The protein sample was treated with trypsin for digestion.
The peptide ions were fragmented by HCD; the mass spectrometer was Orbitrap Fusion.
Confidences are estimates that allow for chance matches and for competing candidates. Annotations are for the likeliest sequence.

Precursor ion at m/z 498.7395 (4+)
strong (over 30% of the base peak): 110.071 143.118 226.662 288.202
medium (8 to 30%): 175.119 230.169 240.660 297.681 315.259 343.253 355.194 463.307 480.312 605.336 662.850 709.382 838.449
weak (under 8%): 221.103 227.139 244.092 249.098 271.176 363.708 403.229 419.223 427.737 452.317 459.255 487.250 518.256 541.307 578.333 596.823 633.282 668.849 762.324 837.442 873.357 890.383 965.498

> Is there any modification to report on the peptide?
Yes. What should be reported: a TMT 6/10/11-plex tag on the N-terminus.

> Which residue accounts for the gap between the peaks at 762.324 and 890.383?
The difference is 128.059, which corresponds to glutamine (Q), residue mass 128.059.

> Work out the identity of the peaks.
- y1 +R, 175.119
- y2 +I, 288.202
- y3 +D, 403.229
- y4 +D, 518.256
- y5 +D, 633.282
- y6 +E, 762.324
- y7 +Q, 890.383
- b1 +[+229.1629]-L, 343.253
- b2 +H, 480.312
- b2²⁺, 240.660
- b3²⁺ +N, 297.681
- b4 +D, 709.382
- b4²⁺, 355.194
- b5 +Q, 837.442
- b5²⁺, 419.223
- b6 +Q, 965.498
- y2-NH3, 271.176
- y7-NH3, 873.357
- a1, 315.259
- a2, 452.317
- internal DQ, 244.092
- Imm-H, 110.071
- whole tag, 230.169

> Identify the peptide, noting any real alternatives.
1. [+229.1629]-LHNDQQHQEDDDIR, probability 99%